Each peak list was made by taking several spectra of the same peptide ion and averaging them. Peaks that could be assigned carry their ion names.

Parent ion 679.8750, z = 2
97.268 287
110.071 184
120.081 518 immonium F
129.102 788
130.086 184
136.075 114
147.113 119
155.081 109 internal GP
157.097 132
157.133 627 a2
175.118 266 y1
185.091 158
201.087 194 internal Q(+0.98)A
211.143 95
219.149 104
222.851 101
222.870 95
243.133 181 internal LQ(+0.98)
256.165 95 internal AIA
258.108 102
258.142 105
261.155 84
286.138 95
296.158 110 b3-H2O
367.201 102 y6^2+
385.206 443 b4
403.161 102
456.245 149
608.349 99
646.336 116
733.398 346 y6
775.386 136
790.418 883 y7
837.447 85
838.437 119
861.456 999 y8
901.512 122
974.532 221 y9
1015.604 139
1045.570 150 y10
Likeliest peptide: ALQ(+0.98)AIAGPFSQVR
Confidence: secure
Mods: deamidation on Q3
Molecular formula: C61H99N17O18
Calculated monoisotopic mass: 1357.7354 Da
Bond coverage: 6 of 12
Protein's organism: Escherichia coli

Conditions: The sample derives from Escherichia coli. MS2 fragmentation method: HCD.